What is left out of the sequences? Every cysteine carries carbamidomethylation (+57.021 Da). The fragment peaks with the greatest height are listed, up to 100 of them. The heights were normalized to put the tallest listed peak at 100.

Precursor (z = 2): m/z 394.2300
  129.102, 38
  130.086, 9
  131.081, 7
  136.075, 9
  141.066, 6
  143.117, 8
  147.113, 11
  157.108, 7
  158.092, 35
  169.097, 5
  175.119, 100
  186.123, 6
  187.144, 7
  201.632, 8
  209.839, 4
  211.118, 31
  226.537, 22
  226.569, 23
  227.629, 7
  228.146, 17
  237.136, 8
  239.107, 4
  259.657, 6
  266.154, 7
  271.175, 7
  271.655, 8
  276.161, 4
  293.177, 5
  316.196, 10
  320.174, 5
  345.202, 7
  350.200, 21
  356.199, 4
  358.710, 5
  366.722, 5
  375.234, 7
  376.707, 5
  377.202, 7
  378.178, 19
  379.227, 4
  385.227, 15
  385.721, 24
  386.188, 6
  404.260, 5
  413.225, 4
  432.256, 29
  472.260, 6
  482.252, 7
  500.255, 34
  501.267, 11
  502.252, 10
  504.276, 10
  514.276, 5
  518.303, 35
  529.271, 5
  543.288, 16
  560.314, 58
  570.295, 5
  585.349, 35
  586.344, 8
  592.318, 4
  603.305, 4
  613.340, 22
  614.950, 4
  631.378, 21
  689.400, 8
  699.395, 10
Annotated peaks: 175.119 = y1 +R, 375.234 = y3 +SI, 432.256 = y4 +G, 560.314 = y5 +Q, 358.710 = y6^2+ +R, 228.146 = b2 +AR, 356.199 = b3 +Q, 413.225 = b4 +G, 500.255 = b5 +S, 613.340 = b6 +I, 157.108 = y1-H2O, 158.092 = y1-NH3, 271.175 = y2-NH3, 543.288 = y5-NH3, 271.655 = y5-H2O^2+, 699.395 = y6-NH3, 350.200 = y6-NH3^2+, 211.118 = b2-NH3, 482.252 = b5-H2O, 472.260 = a5, 585.349 = a6, 385.227 = precursor-H2O^2+, 385.721 = precursor-NH3^2+
Candidates, best first:
  ARQGSIR (very high)
Elemental formula: C31H58N14O10 | Calculated mass: 786.4460 Da | Error: -0.7 ppm | Matched intensity: 55% | Cleavages seen: 6 of 6 | Source protein: Large ribosomal subunit protein uL4 (rplD, H9UD96) | Protein positions: 73-79 | Species: Fervidobacterium pennivorans | Neutral mass: 786.445 Da

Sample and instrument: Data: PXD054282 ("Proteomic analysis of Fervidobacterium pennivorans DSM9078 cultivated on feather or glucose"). Source species: Fervidobacterium pennivorans DSM 9078. Recorded for this sample: strain: DSM 9078; genome: CP003260. For digestion, trypsin was used. The spectra were recorded on Orbitrap Exploris 480.